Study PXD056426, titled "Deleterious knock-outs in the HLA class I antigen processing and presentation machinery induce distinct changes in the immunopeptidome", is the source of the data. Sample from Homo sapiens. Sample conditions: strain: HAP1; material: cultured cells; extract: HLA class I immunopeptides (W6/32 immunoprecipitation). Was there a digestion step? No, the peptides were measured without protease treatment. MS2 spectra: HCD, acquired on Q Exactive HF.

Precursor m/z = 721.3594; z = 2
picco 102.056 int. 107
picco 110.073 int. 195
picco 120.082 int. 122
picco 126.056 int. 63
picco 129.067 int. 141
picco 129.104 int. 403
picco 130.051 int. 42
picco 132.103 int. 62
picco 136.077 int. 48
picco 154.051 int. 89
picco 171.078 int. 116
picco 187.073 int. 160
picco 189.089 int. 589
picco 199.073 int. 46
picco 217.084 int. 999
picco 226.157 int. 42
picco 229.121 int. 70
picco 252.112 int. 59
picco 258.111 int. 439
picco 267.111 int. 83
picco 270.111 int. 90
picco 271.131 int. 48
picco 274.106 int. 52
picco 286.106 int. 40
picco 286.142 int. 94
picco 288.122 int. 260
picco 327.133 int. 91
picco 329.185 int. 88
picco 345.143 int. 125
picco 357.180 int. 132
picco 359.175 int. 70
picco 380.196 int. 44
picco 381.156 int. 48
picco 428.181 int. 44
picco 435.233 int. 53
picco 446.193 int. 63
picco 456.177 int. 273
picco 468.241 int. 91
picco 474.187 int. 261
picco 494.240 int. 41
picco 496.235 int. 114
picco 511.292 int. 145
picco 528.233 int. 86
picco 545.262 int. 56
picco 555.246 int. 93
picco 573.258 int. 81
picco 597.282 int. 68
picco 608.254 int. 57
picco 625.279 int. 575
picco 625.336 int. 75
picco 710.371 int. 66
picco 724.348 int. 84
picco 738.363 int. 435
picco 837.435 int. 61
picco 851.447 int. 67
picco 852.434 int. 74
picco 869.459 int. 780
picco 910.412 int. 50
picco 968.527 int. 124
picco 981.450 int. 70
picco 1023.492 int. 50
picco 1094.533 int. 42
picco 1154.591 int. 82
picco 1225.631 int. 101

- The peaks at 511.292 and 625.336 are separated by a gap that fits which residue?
  It works out to 114.044, which fits asparagine (N) (residue mass 114.043).

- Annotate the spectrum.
  - 102.056: Imm-E
- 110.073: Imm-H
- 120.082: Imm-F
- 129.067: int AG
- 132.103: y1
- 187.073: int GE
- 189.089: a2
- 199.073: b2-H2O
- 217.084: b2
- 229.121: int EV
- 252.112: int NH
- 258.111: int EAG
- 267.111: int HE
- 270.111: b3-H2O
- 286.142: int GEV
- 288.122: b3
- 327.133: b4-H2O
- 345.143: b4
- 357.180: int AGEV
- 359.175: int PFN
- 380.196: int HEI
- 381.156: int NHE
- 435.233: y7²⁺
- 446.193: a5
- 456.177: b5-H2O
- 474.187: b5
- 494.240: int NHEI
- 496.235: int PFNH
- 511.292: y4
- 528.233: int FNHE
- 545.262: a6
- 555.246: b6-H2O
- 573.258: b6
- 625.279: int PFNHE
- 625.336: y5
- 738.363: int PFNHEI
- 851.447: y7-H2O
- 852.434: y7-NH3
- 869.459: y7
- 968.527: y8
- 1154.591: y10
- 1225.631: y11

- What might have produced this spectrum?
  SEAGEVPFNHEIL
Confidence in the match: very high, 99%

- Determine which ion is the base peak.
  mz=217.084; ion=b2; description=the first 2 residues (SE), charge 1+

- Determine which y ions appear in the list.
  y1, y4, y5, y7, y8, y10 and y11.

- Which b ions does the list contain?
  b2, b3, b4, b5 and b6.